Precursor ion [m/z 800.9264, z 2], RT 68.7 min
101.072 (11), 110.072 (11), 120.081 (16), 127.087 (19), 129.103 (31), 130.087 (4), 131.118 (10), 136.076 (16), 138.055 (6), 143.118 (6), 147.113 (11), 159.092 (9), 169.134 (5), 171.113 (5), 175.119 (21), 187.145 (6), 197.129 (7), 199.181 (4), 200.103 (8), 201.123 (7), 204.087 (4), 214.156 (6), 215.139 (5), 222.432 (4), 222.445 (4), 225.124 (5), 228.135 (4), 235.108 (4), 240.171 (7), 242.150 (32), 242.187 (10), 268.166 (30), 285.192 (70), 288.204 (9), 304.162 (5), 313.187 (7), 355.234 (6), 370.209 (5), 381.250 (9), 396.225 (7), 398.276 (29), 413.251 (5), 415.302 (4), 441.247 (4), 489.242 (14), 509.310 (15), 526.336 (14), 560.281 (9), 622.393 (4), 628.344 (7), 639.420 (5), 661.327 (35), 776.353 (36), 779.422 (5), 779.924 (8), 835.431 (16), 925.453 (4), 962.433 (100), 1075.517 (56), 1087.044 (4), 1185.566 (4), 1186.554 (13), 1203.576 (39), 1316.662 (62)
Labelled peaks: 175.12 (y1) | 304.16 (y2) | 489.24 (y4) | 560.28 (y5) | 661.33 (y6) | 776.35 (y7) | 962.43 (y8) | 1075.52 (y9) | 1203.58 (y10) | 1316.66 (y11) | 285.19 (b2) | 398.28 (b3) | 526.34 (b4) | 639.42 (b5) | 413.25 (b6++) | 1185.57 (y10-H2O) | 1186.55 (y10-NH3) | 268.17 (b2-NH3) | 381.25 (b3-NH3) | 509.31 (b4-NH3) | 622.39 (b5-NH3) | 129.10 (a1) | 214.16 (int(LQ-CO)) | 242.15 (int(LQ)) | 242.19 (int(KL)) | 355.23 (int(LQL)) | 101.07 (imm. Q) | 159.09 (imm. W)
Possible sequences:
1. (+43.01)-IKLQLWDTAGQER	0.30
2. (+43.01)-IKLQIWDTAGQER	0.30
3. (+43.01)-IKIQLWDTAGQER	0.30

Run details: The material is from Homo sapiens. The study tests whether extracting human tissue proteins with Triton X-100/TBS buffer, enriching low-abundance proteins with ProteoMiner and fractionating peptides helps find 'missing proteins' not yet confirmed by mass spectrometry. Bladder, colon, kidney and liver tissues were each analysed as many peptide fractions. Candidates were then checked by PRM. Recorded for this sample: material: kidney tissue; method: LC-MS/MS, Q Exactive HF. Proteolysis: trypsin. The method of fragmentation was HCD.